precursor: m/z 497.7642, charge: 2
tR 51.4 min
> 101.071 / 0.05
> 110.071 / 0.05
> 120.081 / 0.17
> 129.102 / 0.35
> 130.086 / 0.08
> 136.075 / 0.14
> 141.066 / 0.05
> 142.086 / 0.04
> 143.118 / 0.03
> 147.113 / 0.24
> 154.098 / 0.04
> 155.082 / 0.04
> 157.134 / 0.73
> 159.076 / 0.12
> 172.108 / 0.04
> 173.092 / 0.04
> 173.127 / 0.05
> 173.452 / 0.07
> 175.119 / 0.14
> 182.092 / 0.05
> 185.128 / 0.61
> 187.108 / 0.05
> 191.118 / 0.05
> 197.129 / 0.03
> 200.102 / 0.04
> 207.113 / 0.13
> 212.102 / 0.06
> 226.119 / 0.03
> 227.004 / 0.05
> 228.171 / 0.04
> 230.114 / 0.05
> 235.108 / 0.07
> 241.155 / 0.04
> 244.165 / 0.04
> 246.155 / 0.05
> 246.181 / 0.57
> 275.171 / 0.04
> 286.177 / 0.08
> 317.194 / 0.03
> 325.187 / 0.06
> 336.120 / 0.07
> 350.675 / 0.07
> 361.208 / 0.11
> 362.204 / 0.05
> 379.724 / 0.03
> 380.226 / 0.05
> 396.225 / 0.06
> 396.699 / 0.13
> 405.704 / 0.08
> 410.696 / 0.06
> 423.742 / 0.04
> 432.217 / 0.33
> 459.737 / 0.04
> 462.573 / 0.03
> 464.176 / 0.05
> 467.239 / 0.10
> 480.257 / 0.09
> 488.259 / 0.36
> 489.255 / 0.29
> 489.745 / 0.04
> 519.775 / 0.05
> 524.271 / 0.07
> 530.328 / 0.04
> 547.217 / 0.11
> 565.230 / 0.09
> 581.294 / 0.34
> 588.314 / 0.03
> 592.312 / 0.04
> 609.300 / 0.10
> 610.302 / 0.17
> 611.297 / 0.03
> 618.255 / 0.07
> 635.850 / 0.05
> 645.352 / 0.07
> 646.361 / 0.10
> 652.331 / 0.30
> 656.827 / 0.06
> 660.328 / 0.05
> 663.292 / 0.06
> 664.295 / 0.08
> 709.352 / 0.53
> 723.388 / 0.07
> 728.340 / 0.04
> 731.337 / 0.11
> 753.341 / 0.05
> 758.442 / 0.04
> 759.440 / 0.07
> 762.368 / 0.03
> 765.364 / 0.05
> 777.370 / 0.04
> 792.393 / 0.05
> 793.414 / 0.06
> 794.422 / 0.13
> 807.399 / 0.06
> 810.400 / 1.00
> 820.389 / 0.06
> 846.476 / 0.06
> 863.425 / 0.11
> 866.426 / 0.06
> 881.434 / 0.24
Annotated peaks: y1-H2O 129.102, y1-NH3 130.086, imm(Y) 136.075, TG-H2O internal 141.066, y1 147.113, AT-H2O internal 155.082, a2 157.134, TG internal 159.076, AT internal 173.092, b2 185.128, ATG-H2O internal 212.102, y2-H2O 228.171, ATG internal 230.114, y2 246.181, b3 286.177, b4-H2O 325.187, GYD internal 336.120, y3 361.208, b5-H2O 396.225, y8-H2O 2+ 396.699, y8 2+ 405.704, y9-H2O 2+ 432.217, parent-NH3 2+ 489.255, y4 524.271, y5 581.294, y6 652.331, y7 709.352, b8-H2O 731.337, y8-H2O 792.393, y8 810.400, y9-H2O 863.425, y9 881.434
Ranked matches:
* LATGAGYDVK (confidence 99%)
Modified residues: none | Chemical formula: C44H71N11O15 | Precursor mass error: +0.7 ppm | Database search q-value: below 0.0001 | Source protein: Indolepyruvate ferredoxin oxidoreductase beta subunit (ABID13_003270, A0A3E2VBB1) | Protein positions: 26-35

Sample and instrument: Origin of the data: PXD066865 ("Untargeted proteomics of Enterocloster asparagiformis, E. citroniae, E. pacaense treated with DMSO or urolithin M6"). Study of urolithin metabolism by gut Enterocloster species. Cultures of E. asparagiformis, E. citroniae and E. pacaense were treated with urolithin M6 or DMSO vehicle, and untargeted proteomics was used to find proteins induced by the urolithin, leading to a 10-hydroxy urolithin dehydroxylase operon (uxd). Anaerobic cultures treated 4 h with 50 µM urolithin M6 or DMSO; cells pelleted, PBS-washed, sonicated in Tris/NaCl lysis buffer with protease inhibitors; soluble proteins analysed by untargeted LC-MS/MS on an Orbitrap Fusion. Sample details: material: cell lysate; treatment: vehicle (DMSO); time: 4 h. Proteins were subjected to digestion with trypsin. The experiment used Orbitrap Fusion as its mass spectrometer.